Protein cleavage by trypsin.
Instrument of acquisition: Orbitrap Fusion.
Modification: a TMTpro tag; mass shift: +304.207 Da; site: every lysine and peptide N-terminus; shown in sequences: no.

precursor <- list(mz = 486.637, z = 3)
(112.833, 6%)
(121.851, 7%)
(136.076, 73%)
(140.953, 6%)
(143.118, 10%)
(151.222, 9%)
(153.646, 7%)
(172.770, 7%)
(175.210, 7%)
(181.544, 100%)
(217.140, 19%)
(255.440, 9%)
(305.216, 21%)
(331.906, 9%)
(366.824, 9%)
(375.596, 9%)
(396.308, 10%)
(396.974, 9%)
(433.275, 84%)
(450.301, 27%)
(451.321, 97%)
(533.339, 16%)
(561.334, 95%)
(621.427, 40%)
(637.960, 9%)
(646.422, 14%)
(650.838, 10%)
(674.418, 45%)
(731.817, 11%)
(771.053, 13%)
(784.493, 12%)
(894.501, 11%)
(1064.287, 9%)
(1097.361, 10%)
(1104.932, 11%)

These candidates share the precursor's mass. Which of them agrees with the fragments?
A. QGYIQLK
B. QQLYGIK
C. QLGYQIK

B
Number of matched b and y ions: 3 for A, 7 for B and 3 for C.

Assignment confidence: 99%
Ions assigned: 451.321 y(1); 621.427 y(3); 784.493 y(4); 433.275 b(1); 561.334 b(2); 674.418 b(3); 894.501 b(5); 533.339 a(2); 646.422 a(3); 136.076 Imm-Y; 305.216 intact tag